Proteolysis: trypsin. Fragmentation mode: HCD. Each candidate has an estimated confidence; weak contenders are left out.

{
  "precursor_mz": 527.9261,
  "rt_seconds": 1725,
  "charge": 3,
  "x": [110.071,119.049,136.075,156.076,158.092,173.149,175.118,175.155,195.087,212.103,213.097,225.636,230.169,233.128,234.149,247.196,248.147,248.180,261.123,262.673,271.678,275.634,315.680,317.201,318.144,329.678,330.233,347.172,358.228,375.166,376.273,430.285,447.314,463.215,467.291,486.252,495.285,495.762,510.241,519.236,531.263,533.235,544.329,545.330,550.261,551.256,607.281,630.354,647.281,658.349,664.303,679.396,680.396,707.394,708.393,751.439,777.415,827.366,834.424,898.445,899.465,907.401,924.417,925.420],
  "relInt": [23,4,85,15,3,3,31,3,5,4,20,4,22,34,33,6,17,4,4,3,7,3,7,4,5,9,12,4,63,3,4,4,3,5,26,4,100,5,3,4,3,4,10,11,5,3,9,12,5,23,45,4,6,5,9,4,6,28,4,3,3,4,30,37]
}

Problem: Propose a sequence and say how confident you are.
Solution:
1. [+229.1629]-QHYPYGGPYDR 0.99

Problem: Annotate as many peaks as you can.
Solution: 175.118 [y1]; 550.261 [y4]; 275.634 [y4^2]; 607.281 [y5]; 664.303 [y6]; 827.366 [y7]; 924.417 [y8]; 358.228 [b1]; 495.285 [b2]; 248.147 [b2^2]; 658.349 [b3]; 329.678 [b3^2]; 158.092 [y1-NH3]; 533.235 [y4-NH3]; 647.281 [y6-NH3]; 330.233 [a1]; 467.291 [a2]; 630.354 [a3]; 212.103 [internal GGP]; 233.128 [internal YP-CO]; 261.123 [internal YP]; 318.144 [internal PYG]; 375.166 [internal PYGG]; 110.071 [imm(H)]; 136.075 [imm(Y)]; 230.169 [cleaved tag]

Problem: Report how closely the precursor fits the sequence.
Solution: theoretical_mz=527.9264; error=-0.6 ppm.